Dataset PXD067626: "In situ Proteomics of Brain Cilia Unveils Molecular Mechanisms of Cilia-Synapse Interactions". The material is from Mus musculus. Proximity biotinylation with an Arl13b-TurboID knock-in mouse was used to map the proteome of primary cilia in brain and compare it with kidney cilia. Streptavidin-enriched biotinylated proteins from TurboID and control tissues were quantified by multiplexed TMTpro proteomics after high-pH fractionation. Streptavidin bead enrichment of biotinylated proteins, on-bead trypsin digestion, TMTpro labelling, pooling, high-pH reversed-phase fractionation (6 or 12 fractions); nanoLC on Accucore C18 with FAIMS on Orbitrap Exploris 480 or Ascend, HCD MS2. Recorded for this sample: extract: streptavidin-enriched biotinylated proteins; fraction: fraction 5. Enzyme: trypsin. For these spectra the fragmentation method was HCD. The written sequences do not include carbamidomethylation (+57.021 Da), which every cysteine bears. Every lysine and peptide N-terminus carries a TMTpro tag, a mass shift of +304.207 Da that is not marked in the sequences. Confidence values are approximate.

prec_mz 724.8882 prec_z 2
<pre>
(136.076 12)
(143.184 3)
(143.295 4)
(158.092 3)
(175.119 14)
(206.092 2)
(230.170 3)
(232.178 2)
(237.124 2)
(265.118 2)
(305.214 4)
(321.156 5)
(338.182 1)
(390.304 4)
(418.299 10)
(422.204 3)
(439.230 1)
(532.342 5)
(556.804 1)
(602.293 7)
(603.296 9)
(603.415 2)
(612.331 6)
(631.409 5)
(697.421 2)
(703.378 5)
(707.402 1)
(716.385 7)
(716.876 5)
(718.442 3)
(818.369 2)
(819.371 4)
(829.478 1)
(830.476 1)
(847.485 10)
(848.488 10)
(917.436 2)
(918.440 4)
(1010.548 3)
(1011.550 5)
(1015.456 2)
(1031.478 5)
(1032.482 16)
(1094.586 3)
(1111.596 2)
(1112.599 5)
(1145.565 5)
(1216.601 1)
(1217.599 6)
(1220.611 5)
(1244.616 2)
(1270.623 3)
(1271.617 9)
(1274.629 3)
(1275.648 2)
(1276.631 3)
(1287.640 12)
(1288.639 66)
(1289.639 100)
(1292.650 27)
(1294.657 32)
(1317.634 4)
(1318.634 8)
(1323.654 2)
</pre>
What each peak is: 175.119 is y1; 136.076 is imm(Y); 848.488 is b5 13C; 847.485 is b5; 418.299 is b1; 602.293 is y4; 532.342 is b2; 631.409 is b3; 1031.478 is y8; 321.156 is y2-NH3; 305.214 is intact tag; 390.304 is a1; 158.092 is y1-NH3; 422.204 is y3-NH3; 1010.548 is b6; 718.442 is b4; 818.369 is y6; 1111.596 is b7; 603.415 is a3; 917.436 is y7; 338.182 is y2; 830.476 is b5-H2O 13C; 439.230 is y3; 829.478 is b5-H2O
Candidate: INVSEYTYR (high)
Mods: only the fixed ones | Calculated monoisotopic mass: 1447.7632 Da | Precursor mass error: -0.9 ppm | Intensity explained: 23%